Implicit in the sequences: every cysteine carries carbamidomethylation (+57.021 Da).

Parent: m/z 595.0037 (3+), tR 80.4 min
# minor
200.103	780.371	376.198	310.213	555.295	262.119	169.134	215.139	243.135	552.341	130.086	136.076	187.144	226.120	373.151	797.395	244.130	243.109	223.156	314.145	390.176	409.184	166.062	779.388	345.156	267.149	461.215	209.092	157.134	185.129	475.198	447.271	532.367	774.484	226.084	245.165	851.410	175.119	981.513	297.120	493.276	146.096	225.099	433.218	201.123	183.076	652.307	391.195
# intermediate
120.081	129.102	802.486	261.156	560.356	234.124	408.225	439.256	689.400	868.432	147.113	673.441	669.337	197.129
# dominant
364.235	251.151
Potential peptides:
1. LHIPVLELAQNFFNK: 99%
Modified residues: none
Theoretical neutral mass: 1781.9828 Da
Matched intensity: 83%
Bonds covered: 12 of 14
Protein: 3-hydroxyacid dehydrogenase family protein (TDE_1000, Q73P00)
Location: 257-271
Taxon: Treponema denticola
Measured neutral mass: 1781.989 Da
Peaks accounted for: 147.113 = y1; 261.156 = y2; 408.225 = y3; 555.295 = y4; 669.337 = y5; 797.395 = y6; 868.432 = y7; 981.513 = y8; 251.151 = b2; 364.235 = b3; 560.356 = b5; 673.441 = b6; 802.486 = b7; 129.102 = y1-H2O; 130.086 = y1-NH3; 244.130 = y2-NH3; 391.195 = y3-NH3; 652.307 = y5-NH3; 780.371 = y6-NH3; 851.410 = y7-NH3; 223.156 = a2; 774.484 = a7; 157.134 = internal LA-CO; 169.134 = internal PV-CO; 185.129 = internal LA; 197.129 = internal PV; 200.103 = internal AQ; 215.139 = internal LE-CO; 234.124 = internal NF-CO; 243.109 = internal QN; 243.135 = internal LE; 262.119 = internal NF; 310.213 = internal IPV; 314.145 = internal AQN; 390.176 = internal QNF; 409.184 = internal NFF; 439.256 = internal PVLE; 447.271 = internal HIPV; 461.215 = internal AQNF; 552.341 = internal PVLEL; 120.081 = imm. F

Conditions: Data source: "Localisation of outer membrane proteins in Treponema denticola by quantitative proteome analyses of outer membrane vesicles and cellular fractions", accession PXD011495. The origin of the sample is Treponema denticola ATCC 35405. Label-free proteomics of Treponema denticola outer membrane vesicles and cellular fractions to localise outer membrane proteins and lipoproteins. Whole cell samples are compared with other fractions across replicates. Recorded for this sample: strain: ATCC 35405. Cleaved with trypsin. The peptide ions were fragmented by HCD; the mass spectrometer was Q Exactive.